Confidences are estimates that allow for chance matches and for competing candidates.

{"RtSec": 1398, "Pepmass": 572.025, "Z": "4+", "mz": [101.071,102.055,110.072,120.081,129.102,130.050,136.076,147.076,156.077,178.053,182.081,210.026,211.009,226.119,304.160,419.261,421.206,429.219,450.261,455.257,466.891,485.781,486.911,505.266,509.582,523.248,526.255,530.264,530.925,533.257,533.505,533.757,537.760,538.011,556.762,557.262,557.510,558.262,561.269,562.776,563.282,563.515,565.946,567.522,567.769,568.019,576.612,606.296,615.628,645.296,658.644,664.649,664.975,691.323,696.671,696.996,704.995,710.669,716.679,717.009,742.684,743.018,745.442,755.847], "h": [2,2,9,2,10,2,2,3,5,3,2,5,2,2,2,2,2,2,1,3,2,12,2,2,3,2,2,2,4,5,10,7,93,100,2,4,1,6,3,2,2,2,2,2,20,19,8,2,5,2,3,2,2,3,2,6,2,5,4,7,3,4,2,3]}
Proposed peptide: RGTNESLERQMREQEERH (prob. 90%)
Elemental formula: C89H149N35O34S
Intensity explained: 23%
Cleavages seen: 9 of 17
Protein match: Glial fibrillary acidic protein (GFAP, P14136)
Protein positions: 300-317
Precursor neutral mass: 2284.071 Da
Annotation: immonium Q 101.071; immonium E 102.055; immonium H 110.072; y1+ 156.077; b4+ 429.219; y10+++ 466.891; b12+++ 486.911; a5+ 530.264; b5+ 558.262; precursor-H2O++++ 567.522; precursor-NH3++++ 567.769; precursor-NH3++++ iso1 568.019; y13+++ 576.612; b15+++ 615.628; b6+ 645.296; b16+++ 658.644; y16+++ 691.323; b17+++ 710.669; y11-NH3++ 755.847

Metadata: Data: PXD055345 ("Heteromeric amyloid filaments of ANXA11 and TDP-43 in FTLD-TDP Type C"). Species of origin: Homo sapiens. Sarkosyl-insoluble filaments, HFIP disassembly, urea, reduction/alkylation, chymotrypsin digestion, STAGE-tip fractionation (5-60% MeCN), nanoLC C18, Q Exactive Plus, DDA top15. Digested with chymotrypsin. Instrument: Q Exactive Plus (fragmentation by HCD).